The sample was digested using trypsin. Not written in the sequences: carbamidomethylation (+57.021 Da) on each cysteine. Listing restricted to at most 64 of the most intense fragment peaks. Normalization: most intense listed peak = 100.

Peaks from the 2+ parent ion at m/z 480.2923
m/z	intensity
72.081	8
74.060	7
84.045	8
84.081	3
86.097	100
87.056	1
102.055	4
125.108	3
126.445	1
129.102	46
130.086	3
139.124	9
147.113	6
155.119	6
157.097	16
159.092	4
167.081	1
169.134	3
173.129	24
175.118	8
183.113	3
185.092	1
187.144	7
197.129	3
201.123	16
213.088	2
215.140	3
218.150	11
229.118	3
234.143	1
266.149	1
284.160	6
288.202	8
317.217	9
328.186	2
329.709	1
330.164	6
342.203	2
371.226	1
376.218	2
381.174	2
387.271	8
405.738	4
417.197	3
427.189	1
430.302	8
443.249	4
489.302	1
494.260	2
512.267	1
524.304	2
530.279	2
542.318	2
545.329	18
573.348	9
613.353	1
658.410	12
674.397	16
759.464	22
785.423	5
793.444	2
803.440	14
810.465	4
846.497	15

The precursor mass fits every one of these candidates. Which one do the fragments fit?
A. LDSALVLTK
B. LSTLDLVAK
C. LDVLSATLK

Answer: B
In terms of matched b and y ions, the counts are 3 for A, 11 for B and 4 for C.

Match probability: 0.99
Ions assigned: 86.097 = imm(L/I), 129.102 = y1-H2O, 173.129 = a2, 759.464 = y7, 545.329 = y5, 201.123 = b2, 846.497 = y8, 658.410 = y6, 218.150 = y2, 317.217 = y3, 72.081 = imm(V), 430.302 = y4, 187.144 = internal TL-CO, 74.060 = imm(T), 330.164 = internal TLD, 284.160 = b3-H2O, 147.113 = y1, 443.249 = internal TLDL, 417.197 = internal STLD, 84.081 = imm(K-NH3), 130.086 = y1-NH3, 229.118 = internal LD, 197.129 = internal TL-H2O, 183.113 = b2-H2O, 215.140 = internal TL, 328.186 = internal DLV, 530.279 = b5, 342.203 = internal LDL, 371.226 = y7-H2O^2+, 512.267 = b5-H2O, 329.709 = y6^2+